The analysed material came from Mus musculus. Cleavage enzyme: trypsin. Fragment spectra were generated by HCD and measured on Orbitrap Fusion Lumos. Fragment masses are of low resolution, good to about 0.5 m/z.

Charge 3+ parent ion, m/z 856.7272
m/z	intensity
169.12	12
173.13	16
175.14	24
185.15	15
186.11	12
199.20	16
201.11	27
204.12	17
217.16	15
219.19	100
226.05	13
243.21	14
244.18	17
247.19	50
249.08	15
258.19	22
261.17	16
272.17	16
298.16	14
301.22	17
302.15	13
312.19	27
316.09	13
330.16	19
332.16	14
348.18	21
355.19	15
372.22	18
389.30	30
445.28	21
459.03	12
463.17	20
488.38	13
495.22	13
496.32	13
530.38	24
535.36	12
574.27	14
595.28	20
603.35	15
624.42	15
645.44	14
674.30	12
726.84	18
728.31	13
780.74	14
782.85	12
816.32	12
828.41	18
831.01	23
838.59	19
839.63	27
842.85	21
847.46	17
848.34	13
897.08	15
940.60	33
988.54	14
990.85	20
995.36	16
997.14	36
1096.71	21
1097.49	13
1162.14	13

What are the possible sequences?
FVESILSNNTTDDHCQEFVNQK
Confidence in the match: very high, 99%
Other possibilities: none

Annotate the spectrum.
* 219.19 = a(2)
* 247.19 = b(2)
* 258.19 = y(2)-NH3
* 348.18 = a(3)
* 372.22 = y(3)-NH3
* 389.30 = y(3)
* 445.28 = b(4)-H2O
* 463.17 = b(4)
* 488.38 = y(4)
* 624.42 = y(10)++
* 782.85 = y(13)++
* 897.08 = y(15)++
* 940.60 = y(16)++
* 995.36 = y(8)
* 997.14 = y(17)++

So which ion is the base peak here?
The ion a(2) gives the peak at m/z 219.19; it corresponds to the first 2 residues (FV), charge 1+, minus CO.

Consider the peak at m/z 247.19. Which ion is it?
The identity of the m/z 247.19 peak is b(2): the first 2 residues (FV), charge 1+.

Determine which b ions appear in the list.
b2 and b4.